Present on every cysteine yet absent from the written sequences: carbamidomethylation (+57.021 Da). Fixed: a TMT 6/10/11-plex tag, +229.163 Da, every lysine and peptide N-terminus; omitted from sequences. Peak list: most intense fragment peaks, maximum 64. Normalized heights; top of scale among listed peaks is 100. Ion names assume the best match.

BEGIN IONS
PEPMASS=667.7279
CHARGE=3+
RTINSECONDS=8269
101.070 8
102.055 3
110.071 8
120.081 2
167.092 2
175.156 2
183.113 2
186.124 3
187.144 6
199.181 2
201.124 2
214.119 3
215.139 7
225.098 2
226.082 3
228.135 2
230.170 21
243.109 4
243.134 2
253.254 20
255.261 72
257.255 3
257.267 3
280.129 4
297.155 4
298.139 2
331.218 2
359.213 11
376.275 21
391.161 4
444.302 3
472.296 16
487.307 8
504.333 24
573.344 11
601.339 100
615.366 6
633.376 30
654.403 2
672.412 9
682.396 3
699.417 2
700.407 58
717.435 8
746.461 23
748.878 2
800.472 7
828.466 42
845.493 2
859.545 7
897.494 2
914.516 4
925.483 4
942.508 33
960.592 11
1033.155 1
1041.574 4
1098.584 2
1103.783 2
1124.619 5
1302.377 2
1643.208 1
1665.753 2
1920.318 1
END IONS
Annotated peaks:
376.275,y1
504.333,y2
633.376,y3
746.461,y4
859.545,y5
960.592,y6
359.213,b1
472.296,b2
601.339,b3
700.407,b4
828.466,b5
942.508,b6
1041.574,b7
487.307,y2-NH3
615.366,y3-H2O
682.396,b4-H2O
925.483,b6-NH3
1124.619,b8-H2O
331.218,a1
444.302,a2
573.344,a3
672.412,a4
800.472,a5
914.516,a6
183.113,internal VT-H2O
186.124,internal NV-CO
187.144,internal TL-CO
201.124,internal VT
214.119,internal NV
215.139,internal TL
228.135,internal VQ
243.109,internal QN
243.134,internal LE
101.070,Q immonium
102.055,E immonium
230.170,tag ion
Best match: ELEVQNVTLLEQK
Reliability: high
Chemical formula: C83[13C]8H155N19[15N]2O28 | Theoretical neutral mass: 2000.1560 Da | Precursor mass error: +3.0 ppm | Explained intensity: 76% | Bond coverage: 12 of 12

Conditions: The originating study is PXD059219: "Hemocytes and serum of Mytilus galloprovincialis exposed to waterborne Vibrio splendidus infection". Species sampled: Mytilus galloprovincialis. Mediterranean mussels were challenged with waterborne Vibrio splendidus for 24 hours and hemolymph proteomes were compared with unchallenged controls. Hemocytes and serum were analysed separately, each as a TMT 10-plex of 5 control and 5 infected pools, fractionated into 8 high-pH fractions. enzyme=trypsin. Instrument used: LTQ Orbitrap Elite.